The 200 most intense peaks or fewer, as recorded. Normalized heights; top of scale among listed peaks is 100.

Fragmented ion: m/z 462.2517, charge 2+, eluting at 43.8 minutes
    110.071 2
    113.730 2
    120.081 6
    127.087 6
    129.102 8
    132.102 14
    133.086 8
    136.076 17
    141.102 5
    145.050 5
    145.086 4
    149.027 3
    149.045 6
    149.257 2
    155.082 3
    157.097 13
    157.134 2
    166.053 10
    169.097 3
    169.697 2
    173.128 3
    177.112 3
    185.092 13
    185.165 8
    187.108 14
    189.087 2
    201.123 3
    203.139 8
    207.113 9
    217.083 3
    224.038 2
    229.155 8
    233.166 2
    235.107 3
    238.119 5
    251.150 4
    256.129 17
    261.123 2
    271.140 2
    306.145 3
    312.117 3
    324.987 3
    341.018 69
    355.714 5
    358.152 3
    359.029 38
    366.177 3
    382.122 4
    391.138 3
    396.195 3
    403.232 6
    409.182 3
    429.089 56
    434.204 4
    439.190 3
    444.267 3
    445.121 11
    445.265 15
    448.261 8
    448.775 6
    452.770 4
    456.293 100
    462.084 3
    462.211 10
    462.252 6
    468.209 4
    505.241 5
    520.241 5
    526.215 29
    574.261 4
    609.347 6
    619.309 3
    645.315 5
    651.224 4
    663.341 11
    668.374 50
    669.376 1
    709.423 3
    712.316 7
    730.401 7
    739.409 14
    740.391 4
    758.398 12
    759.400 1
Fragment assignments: y1 +L = 132.102, y2 +A = 203.139, y4 +PR = 456.293, y6 +PD = 668.374, y7 +A = 739.409, b2 +SP = 185.092, b3 +A = 256.129, b5 +PD = 468.209, b3-H2O = 238.119, a2 = 157.097, parent++ = 462.252, y6 isotope = 669.376
Best match: SPAPDPRAL
Confidence: 98%
Formula: C40H66N12O13; Error: +1.7 ppm; Explained intensity: 31%; Bonds covered: 5 of 8; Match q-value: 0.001; Protein: Protein arginine N-methyltransferase 7 (PRMT7, Q9NVM4); Taxon: Homo sapiens
Likely also present: YAAQASQAL (2+), giving b2 = 235.107, b3 = 306.145, b4 = 434.204, b5 = 505.241, y8 = 759.400

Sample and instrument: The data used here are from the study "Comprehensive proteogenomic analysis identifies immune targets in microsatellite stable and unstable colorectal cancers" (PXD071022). Species sampled: Homo sapiens. Experimental condition: material: primary tumor tissue (colon); clinical group: colorectal adenocarcinoma; extract: HLA class I peptides (W6/32 immunoprecipitation). Which protease was used? None; the peptides were measured undigested. Recorded on Orbitrap Ascend.